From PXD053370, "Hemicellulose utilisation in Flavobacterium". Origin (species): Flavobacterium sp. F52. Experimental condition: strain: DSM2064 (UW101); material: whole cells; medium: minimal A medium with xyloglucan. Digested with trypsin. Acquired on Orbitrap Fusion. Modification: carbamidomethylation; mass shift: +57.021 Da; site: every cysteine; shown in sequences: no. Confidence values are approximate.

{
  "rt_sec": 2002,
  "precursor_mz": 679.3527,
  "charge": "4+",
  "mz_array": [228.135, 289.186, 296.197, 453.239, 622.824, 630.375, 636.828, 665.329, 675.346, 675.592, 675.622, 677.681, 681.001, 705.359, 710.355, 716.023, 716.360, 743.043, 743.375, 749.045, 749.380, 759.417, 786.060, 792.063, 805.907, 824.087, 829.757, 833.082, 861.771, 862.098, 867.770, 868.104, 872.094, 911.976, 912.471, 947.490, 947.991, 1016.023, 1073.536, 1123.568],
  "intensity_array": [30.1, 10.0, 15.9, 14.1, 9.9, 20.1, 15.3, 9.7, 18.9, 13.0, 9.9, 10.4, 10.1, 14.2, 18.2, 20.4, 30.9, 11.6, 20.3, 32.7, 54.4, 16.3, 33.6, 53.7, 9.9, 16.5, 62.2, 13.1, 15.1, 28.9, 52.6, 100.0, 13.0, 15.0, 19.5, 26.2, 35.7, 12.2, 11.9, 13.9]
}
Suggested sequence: INIEVN[+0.9840]HATLAQHTFQHELEVAAK
Conf.: leaning, 75%
Other contenders: INIEVNHATLAQHTFQHELEVAAK selected as M+1 [doubtful, 15%]
Either deamidation, or the instrument picked a heavier isotope.
Protein match: Xylose isomerase (xylA, A0A444VT62) | Neutral mass: 2713.382 Da
Peak annotations, taking the likeliest candidate: 228.135 (b2); 289.186 (y3); 453.239 (b4-NH3); 630.375 (y6); 636.828 (y11++); 677.681 (y18+++); 705.359 (y12++); 716.023 (y19+++); 716.360 (y19+++ isotope); 749.045 (y20+++); 749.380 (y20+++ isotope); 759.417 (y7); 792.063 (y21+++); 829.757 (y22+++); 833.082 (b22+++); 867.770 (y23+++); 868.104 (y23+++ isotope); 911.976 (y16++); 912.471 (y16++ isotope); 947.490 (y17++); 947.991 (y17++ isotope); 1016.023 (y18++); 1073.536 (y19++)